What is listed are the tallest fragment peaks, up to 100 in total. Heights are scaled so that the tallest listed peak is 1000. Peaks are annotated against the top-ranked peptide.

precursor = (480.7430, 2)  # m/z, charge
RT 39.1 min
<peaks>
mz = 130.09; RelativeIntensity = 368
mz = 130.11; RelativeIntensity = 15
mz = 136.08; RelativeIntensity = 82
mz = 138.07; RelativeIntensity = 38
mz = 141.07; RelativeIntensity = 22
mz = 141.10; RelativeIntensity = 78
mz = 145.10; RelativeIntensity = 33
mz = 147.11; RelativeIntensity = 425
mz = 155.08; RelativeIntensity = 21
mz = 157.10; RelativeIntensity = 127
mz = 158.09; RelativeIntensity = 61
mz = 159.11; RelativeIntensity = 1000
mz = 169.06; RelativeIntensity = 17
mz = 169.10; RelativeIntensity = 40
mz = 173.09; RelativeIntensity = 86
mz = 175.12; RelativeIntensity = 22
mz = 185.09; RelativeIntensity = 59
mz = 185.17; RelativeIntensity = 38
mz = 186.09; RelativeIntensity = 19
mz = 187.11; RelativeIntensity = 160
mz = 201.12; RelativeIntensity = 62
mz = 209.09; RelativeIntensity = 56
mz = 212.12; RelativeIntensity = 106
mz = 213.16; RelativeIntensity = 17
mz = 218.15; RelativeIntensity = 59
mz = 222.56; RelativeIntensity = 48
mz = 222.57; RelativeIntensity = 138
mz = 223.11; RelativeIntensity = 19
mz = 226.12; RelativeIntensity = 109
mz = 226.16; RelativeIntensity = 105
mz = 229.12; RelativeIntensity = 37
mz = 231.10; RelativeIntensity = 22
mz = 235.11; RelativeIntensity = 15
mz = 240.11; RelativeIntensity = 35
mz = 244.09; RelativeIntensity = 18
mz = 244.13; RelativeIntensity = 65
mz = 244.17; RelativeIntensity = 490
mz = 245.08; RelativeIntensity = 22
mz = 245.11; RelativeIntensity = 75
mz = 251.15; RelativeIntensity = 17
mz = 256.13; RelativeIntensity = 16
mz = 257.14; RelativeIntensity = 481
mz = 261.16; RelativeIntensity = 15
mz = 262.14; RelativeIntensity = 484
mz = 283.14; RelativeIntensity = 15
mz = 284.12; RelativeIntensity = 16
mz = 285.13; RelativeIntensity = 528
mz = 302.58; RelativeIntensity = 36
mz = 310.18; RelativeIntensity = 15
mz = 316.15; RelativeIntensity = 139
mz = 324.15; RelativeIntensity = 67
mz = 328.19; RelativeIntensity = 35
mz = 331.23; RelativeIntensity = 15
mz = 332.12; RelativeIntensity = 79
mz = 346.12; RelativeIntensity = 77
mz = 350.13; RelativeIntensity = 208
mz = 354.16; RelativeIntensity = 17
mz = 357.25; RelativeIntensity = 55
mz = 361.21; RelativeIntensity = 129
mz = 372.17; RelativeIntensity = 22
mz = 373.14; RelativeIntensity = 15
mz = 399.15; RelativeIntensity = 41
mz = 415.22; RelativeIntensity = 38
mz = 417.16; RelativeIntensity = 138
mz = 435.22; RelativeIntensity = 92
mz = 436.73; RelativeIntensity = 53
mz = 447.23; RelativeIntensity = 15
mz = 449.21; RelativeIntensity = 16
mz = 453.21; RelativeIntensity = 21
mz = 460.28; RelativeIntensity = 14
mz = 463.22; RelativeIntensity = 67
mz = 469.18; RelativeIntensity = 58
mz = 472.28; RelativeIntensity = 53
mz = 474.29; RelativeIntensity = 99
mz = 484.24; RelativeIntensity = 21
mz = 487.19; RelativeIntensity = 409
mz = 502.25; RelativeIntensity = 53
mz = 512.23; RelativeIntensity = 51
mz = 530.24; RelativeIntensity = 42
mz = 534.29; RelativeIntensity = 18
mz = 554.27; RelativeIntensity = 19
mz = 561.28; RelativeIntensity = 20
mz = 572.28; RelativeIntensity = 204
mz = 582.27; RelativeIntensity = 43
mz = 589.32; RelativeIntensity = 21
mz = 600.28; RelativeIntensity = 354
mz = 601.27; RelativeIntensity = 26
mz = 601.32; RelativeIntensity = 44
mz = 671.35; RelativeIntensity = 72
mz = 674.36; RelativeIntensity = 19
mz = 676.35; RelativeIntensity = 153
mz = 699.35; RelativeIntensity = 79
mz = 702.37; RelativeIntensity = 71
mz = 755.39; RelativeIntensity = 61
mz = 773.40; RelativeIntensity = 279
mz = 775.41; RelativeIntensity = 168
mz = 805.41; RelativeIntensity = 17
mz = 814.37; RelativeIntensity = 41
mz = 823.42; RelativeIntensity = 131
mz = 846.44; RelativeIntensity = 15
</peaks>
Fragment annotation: {"147.11": "y1 +K", "262.14": "y2 +D", "361.21": "y3 +V", "474.29": "y4 +L", "589.32": "y5 +D", "676.35": "y6 +S", "823.42": "y7 +F", "285.13": "b2 +HF", "372.17": "b3 +S", "487.19": "b4 +D", "600.28": "b5 +L", "699.35": "b6 +V", "814.37": "b7 +D", "130.09": "y1-NH3", "244.13": "y2-H2O", "245.11": "y2-NH3", "805.41": "y7-H2O", "354.16": "b3-H2O", "469.18": "b4-H2O", "582.27": "b5-H2O", "257.14": "a2", "572.28": "a5", "671.35": "a6", "185.17": "LV-CO internal", "201.12": "DL-CO internal", "213.16": "LV internal", "229.12": "DL internal", "235.11": "FS internal", "316.15": "SDL internal", "328.19": "DLV internal", "332.12": "FSD-H2O internal", "350.13": "FSD internal", "415.22": "SDLV internal", "463.22": "FSDL internal"}
Sequence: HFSDLVDK
Estimated confidence: 0.99
Modifications: none | Formula: C43H65N11O14 | Precursor mass error: +0.2 ppm | Explained intensity: 51% | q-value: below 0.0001 | From protein: Dihydroflavonol-4-reductase (KK1_020434, A0A151UA70) | Residues: 254-261 | Neutral mass: 959.471 Da | Stretches of unproven order: none

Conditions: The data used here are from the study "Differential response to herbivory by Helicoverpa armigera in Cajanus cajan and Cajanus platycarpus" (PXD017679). Species of origin: Cajanus cajan. Leaf proteomes of pod borer susceptible Cajanus cajan and resistant wild relative Cajanus platycarpus are compared after Helicoverpa armigera herbivory. The design likely includes control and herbivore-fed leaves at time points such as 96 h. Recorded for this sample: material: leaf. The protease used was trypsin. MS used: Q Exactive HF.